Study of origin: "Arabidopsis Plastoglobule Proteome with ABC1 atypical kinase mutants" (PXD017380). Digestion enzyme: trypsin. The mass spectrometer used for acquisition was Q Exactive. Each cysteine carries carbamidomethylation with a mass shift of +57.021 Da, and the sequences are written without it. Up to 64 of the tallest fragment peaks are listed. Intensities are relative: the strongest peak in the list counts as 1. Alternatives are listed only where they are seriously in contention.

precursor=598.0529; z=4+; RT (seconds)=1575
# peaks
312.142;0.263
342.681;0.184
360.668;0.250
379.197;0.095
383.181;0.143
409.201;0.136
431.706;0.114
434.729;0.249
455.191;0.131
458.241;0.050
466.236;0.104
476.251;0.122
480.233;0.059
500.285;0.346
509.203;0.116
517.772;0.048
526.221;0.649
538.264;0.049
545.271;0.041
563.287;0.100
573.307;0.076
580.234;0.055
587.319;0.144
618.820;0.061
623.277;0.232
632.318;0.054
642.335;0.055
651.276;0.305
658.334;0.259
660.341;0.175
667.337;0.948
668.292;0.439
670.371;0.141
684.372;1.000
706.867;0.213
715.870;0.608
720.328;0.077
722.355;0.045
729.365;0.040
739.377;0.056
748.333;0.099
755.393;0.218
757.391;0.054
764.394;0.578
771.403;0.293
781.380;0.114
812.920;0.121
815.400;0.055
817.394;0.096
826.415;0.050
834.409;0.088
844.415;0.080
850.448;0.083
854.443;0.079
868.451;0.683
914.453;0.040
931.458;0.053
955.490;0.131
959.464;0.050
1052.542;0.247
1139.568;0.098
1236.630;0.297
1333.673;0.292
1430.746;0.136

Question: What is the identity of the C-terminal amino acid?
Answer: Lysine, symbol K.

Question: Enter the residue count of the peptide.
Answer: It contains 25 residues.

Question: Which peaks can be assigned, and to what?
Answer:
y5: 500.285
y6 +S: 587.319
y7 +P: 684.372
y7 2+: 342.681
y8 +S: 771.403
y9 +P: 868.451
y9 2+: 434.729
y10 +S: 955.490
y11 +P: 1052.542
y12 +S: 1139.568
y13 +P: 1236.630
y13 2+: 618.820
y14 +P: 1333.673
y14 2+: 667.337
y15 +P: 1430.746
y15 2+: 715.870
y16 2+ +P: 764.394
y17 2+ +P: 812.920
b7: 668.292
b10 +PPP: 959.464
y9-H2O: 850.448
y11-H2O 2+: 517.772
y14-H2O 2+: 658.334
y15-H2O 2+: 706.867
y16-H2O 2+: 755.393
b6-NH3: 580.234
b7-NH3: 651.276
b8-NH3: 748.333
internal PPPS: 379.197
internal PQDN: 455.191
internal PPPPS: 476.251
internal PSPQGA: 538.264
internal PPPSPS: 563.287
internal PPPPPS: 573.307
internal PQDNAP: 623.277

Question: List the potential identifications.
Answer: AAPQDNAPPPPPPSPSPSPSPQGAK
How sure: 0.99

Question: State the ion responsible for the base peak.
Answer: You are looking at y7 at m/z 684.372, which corresponds to the last 7 residues (PSPQGAK), charge 1+.

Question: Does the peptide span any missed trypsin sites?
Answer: Zero missed sites.